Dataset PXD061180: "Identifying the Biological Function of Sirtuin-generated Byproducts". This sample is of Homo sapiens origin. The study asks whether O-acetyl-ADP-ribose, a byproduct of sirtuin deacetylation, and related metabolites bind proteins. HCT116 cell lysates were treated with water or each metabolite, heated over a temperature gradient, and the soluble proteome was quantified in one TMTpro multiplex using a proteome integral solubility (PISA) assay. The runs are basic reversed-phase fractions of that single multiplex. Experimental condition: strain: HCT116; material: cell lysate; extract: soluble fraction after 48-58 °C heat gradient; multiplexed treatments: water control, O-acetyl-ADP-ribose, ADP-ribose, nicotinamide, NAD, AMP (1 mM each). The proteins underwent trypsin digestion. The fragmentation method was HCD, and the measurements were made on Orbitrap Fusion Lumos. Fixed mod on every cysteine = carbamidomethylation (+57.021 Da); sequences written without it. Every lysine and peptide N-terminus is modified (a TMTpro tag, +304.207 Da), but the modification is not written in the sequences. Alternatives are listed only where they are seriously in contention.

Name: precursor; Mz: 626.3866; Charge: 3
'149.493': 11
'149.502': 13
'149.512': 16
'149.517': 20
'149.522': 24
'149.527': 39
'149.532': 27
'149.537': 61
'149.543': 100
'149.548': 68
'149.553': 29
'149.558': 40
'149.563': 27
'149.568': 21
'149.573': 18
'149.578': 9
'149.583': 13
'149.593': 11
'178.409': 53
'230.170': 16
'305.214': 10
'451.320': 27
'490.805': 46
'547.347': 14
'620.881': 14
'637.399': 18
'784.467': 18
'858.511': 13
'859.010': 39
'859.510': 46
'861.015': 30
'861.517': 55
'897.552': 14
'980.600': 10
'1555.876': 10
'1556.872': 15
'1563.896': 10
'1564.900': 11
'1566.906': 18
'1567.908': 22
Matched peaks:
451.320  y1+ +K
637.399  y2+ +W
784.467  y3+ +F
897.552  y4+ +I
980.600  b3+ +KQD
490.805  b3++
547.347  b4++ +I
620.881  b5++ +F
305.214  whole tag
Suggested sequence: KQDIFWK
Est. probability: 0.99
Mods: only the fixed ones
Chemical formula: C71[13C]21H144N14[15N]6O20
Matched intensity: 16%
Bonds covered: 4 of 6
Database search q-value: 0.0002